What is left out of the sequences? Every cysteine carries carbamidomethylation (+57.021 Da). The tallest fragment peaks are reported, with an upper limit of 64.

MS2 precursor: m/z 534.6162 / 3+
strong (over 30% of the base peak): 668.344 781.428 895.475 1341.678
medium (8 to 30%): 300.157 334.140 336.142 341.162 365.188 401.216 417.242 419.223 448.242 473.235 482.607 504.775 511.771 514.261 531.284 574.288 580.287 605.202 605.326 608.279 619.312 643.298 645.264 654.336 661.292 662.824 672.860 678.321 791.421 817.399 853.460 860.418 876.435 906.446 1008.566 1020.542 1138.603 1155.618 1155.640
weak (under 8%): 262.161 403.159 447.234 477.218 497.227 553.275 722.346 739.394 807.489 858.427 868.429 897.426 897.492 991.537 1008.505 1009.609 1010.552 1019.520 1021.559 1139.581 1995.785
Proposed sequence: FIDAFLNIHNELR - high, 99%
Molecular formula: C74H112N20O20
Monoisotopic mass: 1600.8362 Da
Error: -5.9 ppm
Matched intensity: 52%
Cleavages seen: 8 of 12
Neutral mass: 1600.827 Da
Order not shown by the fragments: F1-I2, D3-A4, E11-R13
Peak annotations: {"int DAF": 334.14, "int NIH": 365.19, "y3+": 417.24, "y7++": 448.24, "y8++": 504.78, "y4-NH3+": 514.26, "y4+": 531.28, "y10-NH3++": 605.33, "y11-NH3++": 662.82, "y5+": 668.34, "y6+": 781.43, "y7+": 895.48, "y8-NH3+": 991.54, "y8+": 1008.57, "y9-NH3+": 1138.60, "y9+": 1155.62, "y11+": 1341.68}

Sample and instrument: The sample derives from Mus musculus. Sample details: material: sperm from caudal epididymis; time: 8 weeks old; multiplexed genotypes: Tmem232 knockout and wild type. Protease: trypsin. Recorded on timsTOF Pro. Fragment m/z values are singly charged equivalents where a charge could be assigned, and as recorded otherwise.